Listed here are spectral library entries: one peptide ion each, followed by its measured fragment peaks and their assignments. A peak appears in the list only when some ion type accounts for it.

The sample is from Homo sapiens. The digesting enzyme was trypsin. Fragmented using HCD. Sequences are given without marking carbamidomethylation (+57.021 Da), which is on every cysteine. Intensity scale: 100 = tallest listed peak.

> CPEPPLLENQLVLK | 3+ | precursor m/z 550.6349
101.07	14	immonium Q
102.06	42	immonium E
129.10	87	y1-18
130.09	46	y1-17
147.11	66	y1
258.09	67	b2
260.20	54	y2
308.20	41	int(PPL)
354.14	42	int(ENQ-18)
356.19	42	int(NQL)
357.17	13	int(LEN)
359.27	28	y3
369.12	17	b3-18
372.15	28	int(ENQ)
387.13	100	b3
421.28	14	int(PPLL)
455.26	16	int(NQLV)
466.18	19	b4-18
472.35	18	y4
484.19	72	b4
581.23	28	b5
666.33	38	a6
694.32	98	b6
714.45	33	y6
807.41	29	b7
843.49	39	y7
956.58	13	y8
Reliability: secure

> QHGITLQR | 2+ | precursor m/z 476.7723
110.07	11	immonium H
112.09	1	immonium R-17
158.09	1	y1-17
171.11	1	int(GI)
175.12	16	y1
215.14	1	int(IT)
242.15	2	int(LQ)
248.12	28	b2-18
249.10	42	b2-17
272.16	2	int(GIT)
286.15	6	y2-17
303.18	3	y2
306.12	27	b3-17
412.74	8	y7^2+
416.26	10	y3
419.21	5	b4-17
467.77	17	precursor-18^2+
517.31	42	y4
520.26	2	b5-17
630.40	13	y5
670.40	2	y6-17
687.42	100	y6
Reliability: secure

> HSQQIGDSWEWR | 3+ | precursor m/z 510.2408
110.07	24	immonium H
158.09	6	y1-17
159.09	36	immonium W
173.06	3	int(GD)
175.12	18	y1
177.08	3	b3^2+
216.10	7	int(SQ)
225.10	27	b2
241.11	9	b4^2+
246.12	7	int(SW-28)
257.12	3	int(QQ)
260.09	3	int(GDS)
274.12	5	int(SW)
335.15	9	b3-18
344.17	8	y2-17
353.16	17	b3
361.20	53	y2
453.22	9	a4
463.21	6	b4-18
464.19	8	b4-17
472.23	5	y3-18
481.22	100	b4
490.24	46	y3
566.31	5	a5
577.28	3	b5-17
594.30	10	b5
651.33	6	b6
676.32	31	y4
763.36	41	y5
766.35	11	b7
835.37	3	b8-18
853.39	6	b8
878.39	19	y6
917.39	19	y7-18
935.41	61	y7
1048.49	3	y8
Reliability: secure

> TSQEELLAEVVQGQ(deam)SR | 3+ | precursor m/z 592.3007
101.07	14	immonium Q
102.06	36	immonium E
175.12	11	y1
201.09	10	int(AE)
262.15	37	y2
327.20	7	int(VVQ)
448.21	70	y4
559.25	26	y5-17
576.27	100	y5
675.34	82	y6
688.32	14	b6
774.41	15	y7
801.40	15	b7
872.44	8	b8
903.46	12	y8
974.49	15	y9
1001.48	13	b9
Reliability: secure